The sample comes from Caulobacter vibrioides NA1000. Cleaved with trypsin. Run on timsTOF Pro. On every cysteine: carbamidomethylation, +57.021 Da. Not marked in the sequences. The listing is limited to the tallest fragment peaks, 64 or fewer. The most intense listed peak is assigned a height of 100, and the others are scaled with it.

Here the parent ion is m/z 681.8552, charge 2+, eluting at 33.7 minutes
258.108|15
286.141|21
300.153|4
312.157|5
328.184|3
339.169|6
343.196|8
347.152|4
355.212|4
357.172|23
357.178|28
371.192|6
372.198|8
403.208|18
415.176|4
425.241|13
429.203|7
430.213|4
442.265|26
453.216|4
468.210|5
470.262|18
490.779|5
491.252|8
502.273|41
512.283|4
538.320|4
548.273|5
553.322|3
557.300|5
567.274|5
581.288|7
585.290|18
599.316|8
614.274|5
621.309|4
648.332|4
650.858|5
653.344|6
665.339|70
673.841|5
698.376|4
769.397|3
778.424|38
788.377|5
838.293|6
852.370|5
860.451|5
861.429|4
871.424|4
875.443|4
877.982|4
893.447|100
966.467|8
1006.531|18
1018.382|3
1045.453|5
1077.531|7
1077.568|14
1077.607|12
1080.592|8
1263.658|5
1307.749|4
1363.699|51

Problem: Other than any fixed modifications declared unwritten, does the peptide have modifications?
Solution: None.

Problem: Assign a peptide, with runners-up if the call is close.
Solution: VGEAIDIYVNNR
Probability correct: 99%

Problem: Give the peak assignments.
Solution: 258.108: int GEA; 286.141: b(3); 339.169: b(4)-H2O; 357.178: b(4); 371.192: int GEAI; 403.208: y(3); 429.203: int EAID; 442.265: a(5); 470.262: b(5); 491.252: int DIYV; 502.273: y(4); 567.274: b(6)-H2O; 585.290: b(6); 665.339: y(5); 698.376: b(7); 778.424: y(6); 861.429: b(8); 875.443: y(7)-H2O; 893.447: y(7); 1006.531: y(8); 1077.568: y(9)

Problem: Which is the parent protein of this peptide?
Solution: Flagellar motor switch protein FliN (fliN, Q03593), residues 71 to 82.

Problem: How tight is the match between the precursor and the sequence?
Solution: m/z calculated: 681.8542. Resulting error: +1.4 ppm.

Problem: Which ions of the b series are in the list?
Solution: b3, b4, b5, b6, b7 and b8.

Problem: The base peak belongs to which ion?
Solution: That's y(7) at m/z 893.447, in other words the last 7 residues (DIYVNNR), charge 1+.